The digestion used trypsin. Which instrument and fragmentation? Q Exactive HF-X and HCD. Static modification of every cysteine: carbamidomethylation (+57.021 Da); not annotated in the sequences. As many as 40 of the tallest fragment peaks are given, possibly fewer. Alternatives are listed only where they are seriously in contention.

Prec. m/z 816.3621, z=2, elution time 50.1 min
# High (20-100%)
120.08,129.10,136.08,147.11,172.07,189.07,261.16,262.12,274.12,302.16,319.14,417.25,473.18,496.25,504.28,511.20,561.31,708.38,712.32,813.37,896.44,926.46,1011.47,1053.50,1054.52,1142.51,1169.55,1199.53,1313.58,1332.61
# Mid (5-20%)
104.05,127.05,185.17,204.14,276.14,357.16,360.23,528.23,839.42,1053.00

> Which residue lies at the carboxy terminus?
It is lysine (K).

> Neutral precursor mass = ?
The value is 1630.710 Da, the product of (m/z − 1.00728) and 2.

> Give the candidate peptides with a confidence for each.
GNFNGMDGMFGSGVGGK
Assignment confidence: 0.99

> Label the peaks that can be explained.
104.05 is imm M, 120.08 is imm F, 129.10 is y1-H2O, 147.11 is y1, 172.07 is b2, 189.07 is int. GM, 204.14 is y2, 261.16 is y3, 262.12 is int. NF, 319.14 is b3, 360.23 is y4, 417.25 is y5, 473.18 is b5-NH3, 504.28 is y6, 561.31 is y7, 708.38 is y8, 839.42 is y9, 896.44 is y10, 1011.47 is y11, 1142.51 is y12, 1199.53 is y13, 1313.58 is y14